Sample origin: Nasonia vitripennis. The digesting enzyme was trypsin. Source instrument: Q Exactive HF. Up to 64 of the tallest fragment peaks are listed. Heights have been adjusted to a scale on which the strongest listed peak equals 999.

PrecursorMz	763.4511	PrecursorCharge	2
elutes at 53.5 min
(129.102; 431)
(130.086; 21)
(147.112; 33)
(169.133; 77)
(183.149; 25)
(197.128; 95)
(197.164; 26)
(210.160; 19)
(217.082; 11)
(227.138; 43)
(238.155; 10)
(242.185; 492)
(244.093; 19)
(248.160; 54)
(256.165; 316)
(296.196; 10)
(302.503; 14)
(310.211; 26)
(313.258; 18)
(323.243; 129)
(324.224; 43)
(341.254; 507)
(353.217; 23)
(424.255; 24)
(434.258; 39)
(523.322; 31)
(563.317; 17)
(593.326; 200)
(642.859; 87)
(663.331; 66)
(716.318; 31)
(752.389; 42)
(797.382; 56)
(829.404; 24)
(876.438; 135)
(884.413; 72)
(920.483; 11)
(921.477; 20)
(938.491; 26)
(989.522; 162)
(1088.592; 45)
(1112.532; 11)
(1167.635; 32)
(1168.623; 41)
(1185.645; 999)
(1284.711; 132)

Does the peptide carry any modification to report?
The answer is no.

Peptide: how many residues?
The peptide has 14 residues.

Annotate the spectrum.
1185.645 y11+, 341.254 b3+, 242.185 b2+, 129.102 y1-H2O+, 593.326 y11++, 989.522 y9+, 876.438 y8+, 1284.711 y12+, 323.243 b3-H2O+, 197.128 int(VP), 642.859 y12++, 169.133 int(VP-CO), 663.331 y6+, 248.160 y2+, 1088.592 y10+, 324.224 b3-NH3+, 1168.623 y11-NH3+, 434.258 y4+, 147.112 y1+, 1167.635 y11-H2O+, 523.322 int(PVINV), 310.211 int(PVI), 424.255 int(PVIN), 130.086 y1-NH3+, 313.258 a3+, 296.196 int(VPV)

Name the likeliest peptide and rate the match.
1. LKVPVINVNDSVTK (0.99)

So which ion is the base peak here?
The peak at m/z 1185.645 belongs to y11+, i.e. the last 11 residues (PVINVNDSVTK), charge 1+.

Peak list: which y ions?
y1, y2, y4, y6, y8, y9, y10, y11 and y12.